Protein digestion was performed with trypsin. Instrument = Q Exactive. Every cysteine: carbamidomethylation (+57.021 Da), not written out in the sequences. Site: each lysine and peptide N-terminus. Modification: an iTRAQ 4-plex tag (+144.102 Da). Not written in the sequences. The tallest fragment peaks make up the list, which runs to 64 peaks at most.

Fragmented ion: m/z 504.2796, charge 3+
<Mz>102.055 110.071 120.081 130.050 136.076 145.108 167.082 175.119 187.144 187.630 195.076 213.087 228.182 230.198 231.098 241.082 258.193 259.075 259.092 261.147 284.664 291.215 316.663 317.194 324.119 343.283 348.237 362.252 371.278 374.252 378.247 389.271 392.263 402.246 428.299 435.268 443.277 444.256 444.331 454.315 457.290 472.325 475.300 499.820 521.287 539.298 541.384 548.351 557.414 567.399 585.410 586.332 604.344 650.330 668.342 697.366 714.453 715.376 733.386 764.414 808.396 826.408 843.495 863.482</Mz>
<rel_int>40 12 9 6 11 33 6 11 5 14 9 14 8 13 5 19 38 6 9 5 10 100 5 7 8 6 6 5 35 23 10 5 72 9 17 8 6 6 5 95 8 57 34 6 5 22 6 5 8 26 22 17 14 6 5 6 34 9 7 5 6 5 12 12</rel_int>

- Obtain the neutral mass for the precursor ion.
  A neutral mass of 1509.817 Da follows from (m/z − 1.00728) × 3.

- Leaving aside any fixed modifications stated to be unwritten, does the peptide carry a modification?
  Yes, this peptide carries oxidation on M8.

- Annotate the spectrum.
  y1 = 291.215 | y2 = 392.263 | y3 = 539.298 | y4 = 668.342 | b1 = 258.193 | b2 = 371.278 | b3 = 472.325 | b4 = 585.410 | b5 = 714.453 | b6 = 843.495 | y2-H2O = 374.252 | y2-H2O++ = 187.630 | y3-CH4SO = 475.300 | y3-H2O = 521.287 | y3-H2O++ = 261.147 | y4-CH4SO = 604.344 | y4-H2O = 650.330 | y5-CH4SO = 733.386 | b3-H2O = 454.315 | b4-H2O = 567.399 | a1 = 230.198 | a2 = 343.283 | a3 = 444.331 | a4 = 557.414 | int(EE-CO) = 231.098 | int(EE-H2O) = 241.082 | int(EE) = 259.092 | immonium E = 102.055 | whole tag = 145.108

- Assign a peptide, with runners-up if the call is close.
  LITLEEEM(+15.99)TK, 99%

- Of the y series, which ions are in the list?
  y1, y2, y3 and y4.